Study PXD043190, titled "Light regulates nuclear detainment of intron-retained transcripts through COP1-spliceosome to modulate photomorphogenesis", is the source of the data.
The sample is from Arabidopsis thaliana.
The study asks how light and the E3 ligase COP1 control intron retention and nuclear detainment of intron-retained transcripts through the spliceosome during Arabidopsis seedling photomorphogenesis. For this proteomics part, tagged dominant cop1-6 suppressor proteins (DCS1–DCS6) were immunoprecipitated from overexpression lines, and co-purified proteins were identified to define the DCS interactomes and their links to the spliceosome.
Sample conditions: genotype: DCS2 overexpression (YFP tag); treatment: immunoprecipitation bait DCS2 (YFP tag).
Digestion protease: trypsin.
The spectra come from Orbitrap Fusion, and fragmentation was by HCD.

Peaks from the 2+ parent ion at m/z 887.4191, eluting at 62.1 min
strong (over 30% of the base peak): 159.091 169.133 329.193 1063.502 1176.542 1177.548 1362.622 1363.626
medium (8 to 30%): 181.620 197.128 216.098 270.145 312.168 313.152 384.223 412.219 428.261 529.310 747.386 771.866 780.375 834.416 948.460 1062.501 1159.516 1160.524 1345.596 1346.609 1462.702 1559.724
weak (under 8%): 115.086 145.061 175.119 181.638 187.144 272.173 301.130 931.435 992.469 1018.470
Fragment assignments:
175.119 y1 +R
272.173 y2 +P
329.193 y3 +G
428.261 y4 +V
529.310 y5 +T
747.386 y7 +SM
834.416 y8 +S
948.460 y9 +N
1062.501 y10 +N
1176.542 y11 +N
1362.622 y12 +W
145.061 b2 +SG
216.098 b3 +A
313.152 b4 +P
412.219 b5 +V
312.168 y3-NH3
931.435 y9-NH3
1159.516 y11-NH3
1345.596 y12-NH3
384.223 a5
169.133 internal PV-CO
197.128 internal PV
301.130 internal WN
159.091 imm W
Leading candidate: SGAPVWNNNSSMTVGPR
Est. probability: 0.99
Molecular formula: C74H116N24O25S; Monoisotopic mass: 1772.8264 Da; Error: -1.6 ppm; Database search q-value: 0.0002; Neutral mass: 1772.824 Da; Specificity: one end was not made by the enzyme; Residues the ladder does not order: S1-G2, S11-M12